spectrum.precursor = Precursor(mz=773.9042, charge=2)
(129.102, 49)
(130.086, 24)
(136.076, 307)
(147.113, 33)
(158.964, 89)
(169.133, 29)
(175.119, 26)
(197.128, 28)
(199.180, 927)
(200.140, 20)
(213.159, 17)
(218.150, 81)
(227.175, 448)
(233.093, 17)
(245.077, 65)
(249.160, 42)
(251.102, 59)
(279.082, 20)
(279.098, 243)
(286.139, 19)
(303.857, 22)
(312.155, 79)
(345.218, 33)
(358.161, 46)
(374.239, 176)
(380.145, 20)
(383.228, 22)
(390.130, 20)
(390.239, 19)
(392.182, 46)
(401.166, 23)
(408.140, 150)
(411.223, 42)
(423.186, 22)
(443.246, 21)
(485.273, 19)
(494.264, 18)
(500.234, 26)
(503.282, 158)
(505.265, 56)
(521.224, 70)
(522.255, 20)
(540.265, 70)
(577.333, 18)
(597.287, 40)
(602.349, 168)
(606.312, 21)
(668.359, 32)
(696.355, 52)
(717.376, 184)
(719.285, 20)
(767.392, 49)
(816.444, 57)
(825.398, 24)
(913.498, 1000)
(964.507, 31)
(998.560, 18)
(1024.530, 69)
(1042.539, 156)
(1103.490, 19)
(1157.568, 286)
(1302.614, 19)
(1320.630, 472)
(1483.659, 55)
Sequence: LIYDEPVDVEGVAK
Certainty: very high, 99%
Modified residues: none
Calculated mass: 1545.7926 Da
Mass error: +0.8 ppm
Bond coverage: 11 of 13
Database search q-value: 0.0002
Observed mass: 1545.794 Da
Order not shown by the fragments: G11-V12
Fragment annotation: 147.113: y1; 218.150: y2; 374.239: y4; 503.282: y5; 602.349: y6; 717.376: y7; 816.444: y8; 913.498: y9; 1042.539: y10; 1157.568: y11; 1320.630: y12; 227.175: b2; 390.239: b3; 505.265: b4; 129.102: y1-H2O; 130.086: y1-NH3; 200.140: y2-H2O; 485.273: y5-H2O; 1024.530: y10-H2O; 1302.614: y12-H2O; 199.180: a2; 169.133: internal PV-CO; 197.128: internal PV; 245.077: internal DE; 251.102: internal YD-CO; 279.098: internal YD; 286.139: internal VEG; 312.155: internal PVD; 390.130: internal YDE-H2O; 392.182: internal IYD; 401.166: internal DVEG; 408.140: internal YDE; 411.223: internal PVDV; 521.224: internal IYDE; 540.265: internal PVDVE; 597.287: internal PVDVEG; 136.076: Y immonium

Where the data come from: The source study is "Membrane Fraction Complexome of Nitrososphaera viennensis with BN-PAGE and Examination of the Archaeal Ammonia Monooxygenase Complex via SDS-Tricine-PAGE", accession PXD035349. Species of origin: Nitrososphaera viennensis EN76. Recorded for this sample: strain: EN76; material: membrane fraction; medium: freshwater medium with ammonium chloride and pyruvate; setting: continuous bioreactor culture; extract: n-dodecyl-beta-D-maltoside solubilised membrane proteins, gel bands. The digestion used trypsin. Instrument: Q Exactive HF. Where isotope peaks gave a fragment's charge, it was converted to its singly charged m/z.